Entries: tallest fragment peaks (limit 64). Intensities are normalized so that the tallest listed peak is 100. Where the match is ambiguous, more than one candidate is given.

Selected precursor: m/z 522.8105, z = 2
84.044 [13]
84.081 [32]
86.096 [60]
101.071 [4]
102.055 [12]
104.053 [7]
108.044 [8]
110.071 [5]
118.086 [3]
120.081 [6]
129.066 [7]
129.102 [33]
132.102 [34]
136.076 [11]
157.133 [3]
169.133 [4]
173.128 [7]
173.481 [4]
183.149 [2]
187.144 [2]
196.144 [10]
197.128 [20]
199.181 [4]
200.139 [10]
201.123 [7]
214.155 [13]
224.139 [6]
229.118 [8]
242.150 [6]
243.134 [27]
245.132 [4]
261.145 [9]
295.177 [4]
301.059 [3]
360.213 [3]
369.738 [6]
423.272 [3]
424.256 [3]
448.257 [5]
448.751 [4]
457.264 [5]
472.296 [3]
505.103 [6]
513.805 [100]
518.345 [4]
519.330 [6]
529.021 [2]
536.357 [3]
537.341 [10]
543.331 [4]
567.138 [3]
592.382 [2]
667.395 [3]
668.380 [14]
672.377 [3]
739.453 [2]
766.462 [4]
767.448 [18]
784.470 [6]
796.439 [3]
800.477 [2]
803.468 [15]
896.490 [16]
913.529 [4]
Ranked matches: {"QIAKLMVEL": "99%"}
Modifications: none
Calculated monoisotopic mass: 1043.6049 Da
Explained intensity: 72%
Backbone bonds with an ion: 4 of 8
Organism: Homo sapiens
Order not fixed by the main ion series: Q1-I2, A3-M6
Assigned peaks:
84.044 [13] (imm E-H2O)
84.081 [32] (imm K-NH3)
86.096 [60] (imm L/I)
101.071 [4] (a1)
102.055 [12] (imm E)
104.053 [7] (imm M)
108.044 [8] (?)
110.071 [5] (?)
118.086 [3] (?)
120.081 [6] (?)
129.066 [7] (?)
129.102 [33] (?)
132.102 [34] (y1)
136.076 [11] (?)
157.133 [3] (?)
169.133 [4] (?)
173.128 [7] (?)
173.481 [4] (?)
183.149 [2] (?)
187.144 [2] (?)
196.144 [10] (?)
197.128 [20] (?)
199.181 [4] (?)
200.139 [10] (int(AK))
201.123 [7] (int(VE-CO))
214.155 [13] (a2)
224.139 [6] (b2-H2O)
229.118 [8] (int(VE))
242.150 [6] (b2)
243.134 [27] (y2-H2O)
245.132 [4] (int(LM))
261.145 [9] (y2)
295.177 [4] (b3-H2O)
301.059 [3] (?)
360.213 [3] (y3)
369.738 [6] (?)
423.272 [3] (b4-H2O)
424.256 [3] (b4-NH3)
448.257 [5] (b8-H2O(2+))
448.751 [4] (b8-NH3(2+))
457.264 [5] (b8(2+))
472.296 [3] (int(KLMV))
505.103 [6] (?)
513.805 [100] (precursor-H2O(2+))
518.345 [4] (?)
519.330 [6] (?)
529.021 [2] (?)
536.357 [3] (b5-H2O)
537.341 [10] (b5-NH3)
543.331 [4] (?)
567.138 [3] (?)
592.382 [2] (?)
667.395 [3] (b6-H2O)
668.380 [14] (b6-NH3)
672.377 [3] (?)
739.453 [2] (?)
766.462 [4] (b7-H2O)
767.448 [18] (b7-NH3)
784.470 [6] (b7)
796.439 [3] (?)
800.477 [2] (?)
803.468 [15] (y7)
896.490 [16] (b8-NH3)
913.529 [4] (?)

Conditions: Species sampled: Homo sapiens. Experimental condition: run type: fraction series; strain: SK-N-MC expressing HLA-A*02:01; material: cells; health: Ewing sarcoma; treatment: interferon gamma; dose: 100 IU/mL; time: 24 h; extract: HLA class I peptides (bb7.2 immunoprecipitation); fraction: 8. The peptides went into the measurement without being digested by a protease. Spectra from Orbitrap Fusion, fragmentation method HCD.